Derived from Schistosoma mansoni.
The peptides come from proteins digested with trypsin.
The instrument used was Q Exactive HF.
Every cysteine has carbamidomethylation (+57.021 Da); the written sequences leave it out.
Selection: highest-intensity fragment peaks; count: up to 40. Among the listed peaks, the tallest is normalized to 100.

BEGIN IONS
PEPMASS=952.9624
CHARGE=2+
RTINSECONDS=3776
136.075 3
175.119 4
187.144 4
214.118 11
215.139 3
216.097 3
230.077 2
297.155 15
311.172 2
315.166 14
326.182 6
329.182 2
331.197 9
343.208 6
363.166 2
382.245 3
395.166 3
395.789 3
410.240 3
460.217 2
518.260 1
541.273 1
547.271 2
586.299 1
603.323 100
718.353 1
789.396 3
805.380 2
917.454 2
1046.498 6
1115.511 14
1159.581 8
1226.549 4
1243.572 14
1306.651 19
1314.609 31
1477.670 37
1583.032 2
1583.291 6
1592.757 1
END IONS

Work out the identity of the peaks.
y1 +R = 175.119, y3 +PA = 343.208, y5 +PY = 603.323, y6 +D = 718.353, y7 +S = 805.380, y9 +YF = 1115.511, y10 +Q = 1243.572, y11 +A = 1314.609, y12 +Y = 1477.670, b2 +VN = 214.118, b3 +T = 315.166, y3-NH3 = 326.182, y5-NH3 = 586.299, y10-NH3 = 1226.549, b3-H2O = 297.155, b4-H2O = 410.240, int. TI-CO = 187.144, int. TI = 215.139, int. NT = 216.097, int. NTI-H2O = 311.172, int. NTI = 329.182, int. YAQ = 363.166, imm. Y = 136.075

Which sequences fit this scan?
1. VNTIYAQYFSDPYPAR (0.99)

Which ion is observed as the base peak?
The ion y5 accounts for m/z 603.323: the last 5 residues (PYPAR), charge 1+.

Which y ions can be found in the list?
y1, y3, y5, y6, y7, y9, y10, y11 and y12.

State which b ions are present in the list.
b2 and b3.